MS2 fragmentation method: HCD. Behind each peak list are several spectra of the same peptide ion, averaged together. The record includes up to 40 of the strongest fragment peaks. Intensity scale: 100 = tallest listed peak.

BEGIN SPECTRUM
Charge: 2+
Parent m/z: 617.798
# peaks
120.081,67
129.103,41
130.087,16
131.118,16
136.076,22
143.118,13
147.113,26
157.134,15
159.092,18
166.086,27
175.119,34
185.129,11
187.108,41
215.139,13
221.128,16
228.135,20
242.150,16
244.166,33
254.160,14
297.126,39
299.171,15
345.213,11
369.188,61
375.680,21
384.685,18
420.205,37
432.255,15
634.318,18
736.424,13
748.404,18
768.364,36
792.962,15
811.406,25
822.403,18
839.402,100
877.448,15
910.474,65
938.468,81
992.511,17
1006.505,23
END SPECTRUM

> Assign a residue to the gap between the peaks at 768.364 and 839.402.
That is a gap of 71.038, so it matches alanine (A) (residue mass 71.037).

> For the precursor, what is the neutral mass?
1233.581 Da, obtained as 2 × (m/z − 1.00728).

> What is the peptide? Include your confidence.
{"RPDPSSQAVMF": "very high"}

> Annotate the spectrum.
120.081 (imm. F) | 166.086 (y1) | 254.160 (b2) | 297.126 (y2) | 299.171 (int(QAV)) | 369.188 (b3) | 375.680 (b7-H2O²⁺) | 384.685 (b7²⁺) | 420.205 (b8²⁺) | 768.364 (b7) | 811.406 (a8) | 839.402 (b8) | 910.474 (a9) | 938.468 (b9)

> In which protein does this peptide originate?
UPF0229 protein YeaH (yeaH, P76235), residues 242 to 252.

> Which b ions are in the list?
b2, b3, b7, b8 and b9.

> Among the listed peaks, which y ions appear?
y1 and y2.